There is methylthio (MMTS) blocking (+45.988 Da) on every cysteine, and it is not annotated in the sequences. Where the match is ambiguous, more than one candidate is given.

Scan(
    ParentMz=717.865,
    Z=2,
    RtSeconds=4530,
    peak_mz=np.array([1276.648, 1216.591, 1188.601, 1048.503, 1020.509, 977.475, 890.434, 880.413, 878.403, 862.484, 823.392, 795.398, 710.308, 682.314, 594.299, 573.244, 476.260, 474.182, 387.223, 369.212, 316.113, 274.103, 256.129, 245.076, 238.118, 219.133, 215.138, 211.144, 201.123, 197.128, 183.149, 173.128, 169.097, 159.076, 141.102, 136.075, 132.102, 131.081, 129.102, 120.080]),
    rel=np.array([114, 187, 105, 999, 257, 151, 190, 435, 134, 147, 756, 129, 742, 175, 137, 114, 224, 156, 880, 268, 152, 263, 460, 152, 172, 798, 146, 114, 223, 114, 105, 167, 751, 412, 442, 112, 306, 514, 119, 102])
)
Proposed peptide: SADEAVHIGPAPASL (99%)
Elemental formula: C62H99N17O22; Matched intensity: 85%; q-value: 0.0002; Termini: one end was not made by the enzyme
Peaks accounted for: 131.081 -> a2 | 132.102 -> y1 | 141.102 -> internal PA-CO | 159.076 -> b2 | 169.097 -> internal PA | 201.123 -> y2-H2O | 219.133 -> y2 | 238.118 -> internal PAS-H2O | 245.076 -> internal DE | 256.129 -> internal PAS | 274.103 -> b3 | 316.113 -> internal ADE | 369.212 -> y4-H2O | 387.223 -> y4 | 474.182 -> b5 | 682.314 -> a7 | 710.308 -> b7 | 795.398 -> a8 | 823.392 -> b8 | 862.484 -> y9 | 880.413 -> b9 | 977.475 -> b10 | 1020.509 -> a11 | 1048.503 -> b11 | 1188.601 -> a13 | 1216.591 -> b13 | 1276.648 -> y13

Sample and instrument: The sample under study is from Marchantia polymorpha. The peptides come from proteins digested with trypsin. Measured on Orbitrap Exploris 480 (HCD).